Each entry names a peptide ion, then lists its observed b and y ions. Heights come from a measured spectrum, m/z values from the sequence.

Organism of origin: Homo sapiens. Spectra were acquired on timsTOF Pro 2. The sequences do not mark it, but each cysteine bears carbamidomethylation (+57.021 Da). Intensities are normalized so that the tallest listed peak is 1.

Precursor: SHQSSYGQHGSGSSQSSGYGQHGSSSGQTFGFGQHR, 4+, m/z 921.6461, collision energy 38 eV
353.157	0.38 = b3+
527.221	0.45 = b5+
690.284	1.00 = b6+
694.285	0.60 = b14++
701.348	0.71 = y6+
726.834	0.63 = y14++
758.314	0.43 = b15++
848.416	0.49 = y7+
983.899	0.56 = b20++
997.946	0.42 = y19++
1084.978	0.52 = y21++
1149.008	0.82 = y22++
1452.661	0.29 = y14+

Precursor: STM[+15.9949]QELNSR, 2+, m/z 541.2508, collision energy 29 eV
262.151	0.06 = y2+
336.122	0.03 = b3+
376.194	0.22 = y3+
464.181	0.06 = b4+
489.278	0.17 = y4+
593.224	0.11 = b5+
618.321	0.76 = y5+
706.308	0.04 = b6+
746.379	1.00 = y6+
820.351	0.03 = b7+
893.415	0.37 = y7+
907.383	0.01 = b8+
994.462	0.02 = y8+

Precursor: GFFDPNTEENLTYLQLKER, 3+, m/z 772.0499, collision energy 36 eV
467.193	0.28 = b4+
545.341	0.44 = y4+
582.343	0.52 = y9++
673.399	0.48 = y5+
703.886	0.58 = y11++
786.483	0.53 = y6+
875.952	0.66 = y14++
924.479	0.90 = y15++
949.547	0.42 = y7+
981.992	0.86 = y16++
1050.594	0.20 = y8+
1055.526	1.00 = y17++
1151.464	0.35 = b10+
1163.678	0.58 = y9+

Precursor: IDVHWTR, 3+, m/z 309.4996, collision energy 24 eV
276.167	0.64 = y2+
300.156	0.50 = y4++
349.690	0.66 = y5++
462.246	1.00 = y3+
599.305	0.85 = y4+
698.373	0.19 = y5+

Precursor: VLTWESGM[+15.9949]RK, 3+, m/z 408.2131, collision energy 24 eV
455.216	1.00 = y7++
505.740	0.67 = y8++
507.271	0.86 = y4+
562.282	0.86 = y9++
594.303	0.79 = y5+
723.345	0.64 = y6+
909.425	0.34 = y7+
920.418	0.46 = b8+
1010.472	0.15 = y8+

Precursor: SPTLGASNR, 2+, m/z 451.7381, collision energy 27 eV
286.140	0.15 = b3+
289.162	0.22 = y2+
376.194	0.18 = y3+
399.224	0.14 = b4+
447.231	0.24 = y4+
456.245	0.11 = b5+
504.252	1.00 = y5+
617.337	0.31 = y6+
718.384	0.36 = y7+
728.357	0.12 = b8+
815.437	0.07 = y8+

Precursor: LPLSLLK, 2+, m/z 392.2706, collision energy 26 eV
260.197	0.29 = y2+
324.228	0.21 = b3+
373.281	0.29 = y3+
411.260	0.20 = b4+
460.313	0.52 = y4+
524.344	0.16 = b5+
573.397	0.93 = y5+
637.428	0.03 = b6+
670.450	1.00 = y6+

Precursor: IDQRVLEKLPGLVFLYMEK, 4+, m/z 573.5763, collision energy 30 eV
407.196	0.50 = y3+
513.278	0.39 = b4+
548.330	0.98 = b9++
570.259	0.64 = y4+
598.823	1.00 = y10++
625.367	0.59 = b11++
681.909	1.00 = b12++
683.343	0.65 = y5+
725.430	0.69 = b6+
731.443	0.49 = b13++
804.977	0.67 = b14++
830.412	0.48 = y6+
854.473	0.50 = b7+
929.480	0.54 = y7+
982.568	0.41 = b8+
1042.564	0.61 = y8+
1196.638	0.24 = y10+

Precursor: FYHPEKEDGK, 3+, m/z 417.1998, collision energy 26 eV
204.134	0.31 = y2+
273.129	0.14 = b4++
311.139	0.25 = b2+
319.161	0.25 = y3+
353.174	0.19 = y6++
401.698	0.26 = b6++
401.701	0.20 = y7++
448.198	0.31 = b3+
448.204	0.37 = y4+
466.219	0.11 = b7++
470.230	0.35 = y8++
551.762	0.23 = y9++
576.299	0.18 = y5+
674.293	0.37 = b5+
705.341	0.42 = y6+
802.388	1.00 = b6+
802.394	0.75 = y7+
939.453	0.16 = y8+

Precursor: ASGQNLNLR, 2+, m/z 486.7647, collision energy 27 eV
288.203	0.63 = y2+
402.246	0.28 = y3+
515.330	0.27 = y4+
571.283	0.83 = b6+
629.373	1.00 = y5+
757.432	0.71 = y6+
798.410	0.60 = b8+
814.453	0.85 = y7+
901.485	0.50 = y8+

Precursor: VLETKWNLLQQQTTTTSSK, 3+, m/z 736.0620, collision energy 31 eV
321.177	0.07 = y3+
342.202	0.18 = b3+
422.225	0.17 = y4+
427.217	0.45 = y8++
436.237	0.27 = b7++
443.250	0.29 = b4+
491.246	0.20 = y9++
492.779	0.78 = b8++
523.272	0.19 = y5+
549.321	0.38 = b9++
555.275	0.24 = y10++
571.345	0.18 = b5+
611.817	0.24 = y11++
613.351	0.15 = b10++
624.320	0.49 = y6+
668.359	0.22 = y12++
677.380	0.33 = b11++
725.368	1.00 = y7+
725.381	0.32 = y13++
741.409	0.26 = b12++
757.424	0.29 = b6+
791.933	0.36 = b13++
818.420	0.11 = y14++
842.457	0.21 = b14++
853.426	0.77 = y8+
871.467	0.20 = b7+
882.468	0.22 = y15++
932.992	0.35 = y16++
943.505	0.22 = b16++
981.485	0.50 = y9+
984.551	0.78 = b8+
997.513	0.80 = y17++
1030.537	0.15 = b18++
1054.055	0.19 = y18++
1097.635	0.33 = b9+
1109.543	0.55 = y10+
1222.627	0.22 = y11+
1225.694	0.18 = b10+
1335.711	0.03 = y12+

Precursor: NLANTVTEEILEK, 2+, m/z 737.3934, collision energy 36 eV
228.134	0.47 = b2+
299.171	0.59 = b3+
389.239	0.37 = y3+
502.324	0.10 = y4+
514.262	0.43 = b5+
613.330	0.40 = b6+
631.366	0.34 = y5+
861.456	1.00 = y7+
960.525	0.44 = y8+
1061.573	0.74 = y9+
1175.615	0.10 = y10+
1246.652	0.62 = y11+

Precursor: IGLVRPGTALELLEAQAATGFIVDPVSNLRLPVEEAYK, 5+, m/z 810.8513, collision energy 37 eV
381.213	0.43 = y3+
489.808	0.83 = b10++
510.256	0.46 = y4+
539.366	0.40 = b5+
554.330	0.60 = b11++
610.872	0.49 = b12++
639.298	0.61 = y5+
667.414	0.68 = b13++
709.886	0.50 = y12++
731.935	1.00 = b14++
759.420	0.63 = y13++
767.454	0.58 = b15++
794.488	0.64 = b8+
807.946	0.31 = y14++
835.420	0.79 = y7+
865.460	0.63 = y15++
865.525	0.78 = b9+
867.001	0.62 = b17++
914.994	0.72 = y16++
948.504	0.98 = y8+
978.609	0.41 = b10+
981.555	0.42 = b20++
1045.070	0.52 = y18++
1055.089	0.50 = b21++
1073.581	0.59 = y19++
1107.652	0.22 = b11+
1124.105	0.98 = y20++
1159.623	0.47 = y21++
1220.736	0.43 = b12+
1333.820	0.57 = b13+
1418.764	0.10 = y12+
1614.885	0.57 = y14+

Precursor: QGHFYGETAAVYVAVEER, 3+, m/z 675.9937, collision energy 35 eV
304.162	0.41 = y2+
433.204	0.22 = y3+
433.224	0.19 = y7++
460.698	0.65 = b8++
470.215	0.20 = b4+
496.217	0.29 = b9++
531.736	0.43 = b10++
532.273	0.49 = y4+
603.310	0.27 = y5+
604.320	0.65 = y11++
633.278	0.18 = b5+
662.801	0.72 = b12++
668.841	0.32 = y12++
690.299	0.16 = b6+
697.352	0.38 = y13++
702.378	1.00 = y6+
819.342	0.19 = b7+
865.441	0.36 = y7+
920.390	0.39 = b8+
964.510	0.36 = y8+
991.427	0.40 = b9+
1035.547	0.32 = y9+
1062.464	0.48 = b10+
1106.584	0.21 = y10+
1161.532	0.30 = b11+
1324.596	0.23 = b12+